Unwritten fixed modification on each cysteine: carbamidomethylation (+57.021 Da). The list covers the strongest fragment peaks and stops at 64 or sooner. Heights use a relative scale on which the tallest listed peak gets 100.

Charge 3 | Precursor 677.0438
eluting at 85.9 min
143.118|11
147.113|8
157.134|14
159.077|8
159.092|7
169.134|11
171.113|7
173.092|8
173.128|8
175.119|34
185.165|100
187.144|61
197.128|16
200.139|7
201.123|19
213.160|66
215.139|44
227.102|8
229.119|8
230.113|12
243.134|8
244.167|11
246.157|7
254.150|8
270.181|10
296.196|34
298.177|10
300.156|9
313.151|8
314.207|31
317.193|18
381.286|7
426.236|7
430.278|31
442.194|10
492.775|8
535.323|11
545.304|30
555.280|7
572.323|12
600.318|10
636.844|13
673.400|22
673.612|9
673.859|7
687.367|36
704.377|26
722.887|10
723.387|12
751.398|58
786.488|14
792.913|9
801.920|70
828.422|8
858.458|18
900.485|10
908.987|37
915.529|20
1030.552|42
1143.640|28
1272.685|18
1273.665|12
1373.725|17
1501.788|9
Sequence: VLTLTGATELDELKDIAAR
Estimated confidence: 0.65
Other candidates: VLTLTGATEIDELKDIAAR (prob. 0.30)
Neutral mass: 2028.110 Da
Assignments, taking the likeliest candidate:
143.118|11 "unassigned"
147.113|8 "unassigned"
157.134|14 "unassigned"
159.077|8 "internal TG"
159.092|7 "unassigned"
169.134|11 "unassigned"
171.113|7 "unassigned"
173.092|8 "internal AT"
173.128|8 "unassigned"
175.119|34 "y1+"
185.165|100 "a2+"
187.144|61 "internal LT-CO"
197.128|16 "internal LT-H2O"
200.139|7 "unassigned"
201.123|19 "internal LD-CO"
213.160|66 "b2+"
215.139|44 "internal LT"
227.102|8 "unassigned"
229.119|8 "internal LD"
230.113|12 "internal TGA"
243.134|8 "internal EL"
244.167|11 "unassigned"
246.157|7 "y2+"
254.150|8 "unassigned"
270.181|10 "unassigned"
296.196|34 "b3-H2O+"
298.177|10 "unassigned"
300.156|9 "internal DIA"
313.151|8 "unassigned"
314.207|31 "b3+"
317.193|18 "y3+"
381.286|7 "unassigned"
426.236|7 "unassigned"
430.278|31 "y4+"
442.194|10 "unassigned"
492.775|8 "unassigned"
535.323|11 "unassigned"
545.304|30 "y5+"
555.280|7 "unassigned"
572.323|12 "y10++"
600.318|10 "unassigned"
636.844|13 "y11++"
673.400|22 "y6+"
673.612|9 "unassigned"
673.859|7 "unassigned"
687.367|36 "y12++"
704.377|26 "unassigned"
722.887|10 "y13++"
723.387|12 "y13++ isotope"
751.398|58 "y14++"
786.488|14 "y7+"
792.913|9 "y15-H2O++"
801.920|70 "y15++"
828.422|8 "unassigned"
858.458|18 "y16++"
900.485|10 "unassigned"
908.987|37 "y17++"
915.529|20 "y8+"
1030.552|42 "y9+"
1143.640|28 "y10+"
1272.685|18 "y11+"
1273.665|12 "unassigned"
1373.725|17 "y12+"
1501.788|9 "y14+"

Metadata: Source species: Myxococcus xanthus DK 1622. Experimental condition: strain: DK1622 derivative. Proteins were proteolysed with trypsin. For these measurements the instrument was Q Exactive.